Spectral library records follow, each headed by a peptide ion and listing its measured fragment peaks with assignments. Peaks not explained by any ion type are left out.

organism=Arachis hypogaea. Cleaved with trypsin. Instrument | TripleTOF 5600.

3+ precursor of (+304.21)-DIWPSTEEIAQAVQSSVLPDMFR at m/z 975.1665
719.403 → 100 b3; 1262.627 → 68 b8;
665.312 → 65 y5; 420.240 → 50 b1;
533.323 → 49 b2; 453.232 → 41 y3;
1051.534 → 37 y9; 778.396 → 31 y6;
1179.594 → 28 y10; 1278.656 → 19 y11;
964.500 → 19 y8; 544.230 → 19 internal PSTEE;
1645.839 → 16 b12; 691.411 → 16 a3;
648.285 → 13 y5-NH3; 175.120 → 12 y1;
213.088 → 12 internal PD; 200.104 → 11 internal AQ;
877.463 → 11 y7; 1446.749 → 10 b10;
1133.569 → 8 b7; 666.333 → 8 y12-H2O^2;
344.130 → 8 internal PDM; 1375.706 → 7 b9;
903.487 → 7 b5; 1349.704 → 7 y12;
1115.575 → 6 b7-H2O; 415.185 → 6 internal PSTE;
505.329 → 6 a2; 1162.576 → 5 y10-NH3;
657.310 → 5 internal PSTEEI; 271.142 → 5 internal AQA;
305.163 → 5 y2-NH3; 360.144 → 5 internal TEE;
259.095 → 4 internal EE; 322.190 → 4 y2;
299.173 → 4 internal QAV; 228.136 → 4 internal VQ;
986.525 → 4 b6-H2O; 436.203 → 3 y3-NH3;
231.099 → 3 internal TE; 761.372 → 3 y6-NH3;
491.198 → 3 internal PDMF; 551.234 → 3 y4-NH3;
326.172 → 3 internal LPD; 185.094 → 3 internal PS;
1004.550 → 3 b6; 568.262 → 3 y4
Certainty: almost certain